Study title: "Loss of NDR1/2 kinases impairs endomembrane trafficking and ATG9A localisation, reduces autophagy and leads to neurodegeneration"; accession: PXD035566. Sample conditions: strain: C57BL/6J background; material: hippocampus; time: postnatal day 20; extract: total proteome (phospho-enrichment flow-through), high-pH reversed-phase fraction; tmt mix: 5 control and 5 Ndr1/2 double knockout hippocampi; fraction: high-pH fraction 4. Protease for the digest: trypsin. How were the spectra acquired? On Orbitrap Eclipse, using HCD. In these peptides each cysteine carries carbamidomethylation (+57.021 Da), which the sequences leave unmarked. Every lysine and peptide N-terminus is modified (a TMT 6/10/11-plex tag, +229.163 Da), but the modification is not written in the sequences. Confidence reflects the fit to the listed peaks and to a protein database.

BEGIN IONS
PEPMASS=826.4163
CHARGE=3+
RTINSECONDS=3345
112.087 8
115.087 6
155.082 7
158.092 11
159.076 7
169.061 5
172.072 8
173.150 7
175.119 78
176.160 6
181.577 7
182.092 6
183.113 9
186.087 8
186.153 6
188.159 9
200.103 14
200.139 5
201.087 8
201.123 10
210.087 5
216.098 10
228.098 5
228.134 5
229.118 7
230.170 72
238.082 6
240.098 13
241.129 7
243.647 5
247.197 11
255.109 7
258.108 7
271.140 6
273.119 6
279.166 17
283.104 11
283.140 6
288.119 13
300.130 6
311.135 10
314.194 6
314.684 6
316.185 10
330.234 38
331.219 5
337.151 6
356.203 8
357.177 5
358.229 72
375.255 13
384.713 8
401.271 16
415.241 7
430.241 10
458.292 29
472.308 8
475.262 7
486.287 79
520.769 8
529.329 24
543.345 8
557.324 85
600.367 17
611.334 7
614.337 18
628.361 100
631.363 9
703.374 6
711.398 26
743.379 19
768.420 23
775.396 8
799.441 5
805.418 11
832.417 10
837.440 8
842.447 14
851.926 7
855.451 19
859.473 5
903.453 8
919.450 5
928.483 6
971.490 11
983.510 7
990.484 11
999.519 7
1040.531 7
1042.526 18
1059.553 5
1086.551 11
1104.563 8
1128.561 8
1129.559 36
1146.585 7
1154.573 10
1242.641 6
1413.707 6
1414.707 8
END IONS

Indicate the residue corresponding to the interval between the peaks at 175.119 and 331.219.
For a gap of 156.100, the match is arginine (R), with residue mass 156.101.

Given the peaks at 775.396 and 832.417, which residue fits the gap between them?
Here the gap is 57.021, a match for glycine (G) with its residue mass of 57.021.

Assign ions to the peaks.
{"y(1) +R": 175.119, "y(2) +R": 331.219, "y(5) +QAT": 631.363, "y(5)^2": 316.185, "y(7) +VE": 859.473, "y(7)^2": 430.241, "y(9) +AE": 1059.553, "y(10) +S": 1146.585, "y(16)^2": 851.926, "b(1) +Q": 358.229, "b(2) +Q": 486.287, "b(3) +A": 557.324, "b(4) +A": 628.361, "b(5) +M[Oxidation]": 775.396, "b(6) +G": 832.417, "b(7) +S": 919.450, "y(1)-NH3": 158.092, "y(2)-NH3": 314.194, "y(3)-NH3": 415.241, "y(5)-NH3": 614.337, "y(6)-NH3": 743.379, "y(7)-NH3": 842.447, "y(8)-NH3": 971.490, "y(9)-NH3": 1042.526, "y(10)-NH3": 1129.559, "y(11)-NH3": 1242.641, "y(13)-NH3": 1413.707, "b(4)-NH3": 611.334, "b(5)-CH4SO": 711.398, "b(6)-CH4SO": 768.420, "b(7)-CH4SO": 855.451, "b(8)-CH4SO": 983.510, "b(9)-CH4SO": 1040.531, "b(10)-CH4SO": 1154.573, "a(1)": 330.234, "a(2)": 458.292, "a(3)": 529.329, "a(4)": 600.367, "internal SA": 159.076, "internal GN": 172.072, "internal LS-H2O": 183.113, "internal QG": 186.087, "internal QA": 200.103, "internal NL-CO": 200.139, "internal AE": 201.087, "internal LS": 201.123, "internal SQ": 216.098, "internal NL": 228.134, "internal EV": 229.118, "internal EQ-H2O": 240.098, "internal GSQ-H2O": 255.109, "internal EQ": 258.108, "internal QAA": 271.140, "internal GSQ": 273.119, "internal SAE": 288.119, "internal QGN": 300.130, "internal VEQ": 357.177, "Imm-R-NH3": 112.087, "cleaved tag": 230.170, "y(13)-NH3+i": 1414.707}

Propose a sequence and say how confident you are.
QQAAM[Oxidation]GSQGNLSAEVEQATRR
Conf.: confident

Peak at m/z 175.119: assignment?
m/z 175.119 is due to y(1), that is, the last residue (R), charge 1+.

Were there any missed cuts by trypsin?
The number of missed sites is 1: after R20.

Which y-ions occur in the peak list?
y1, y2, y5, y7, y9, y10 and y16.

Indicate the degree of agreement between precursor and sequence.
Calc. m/z 826.4170, error -0.8 ppm.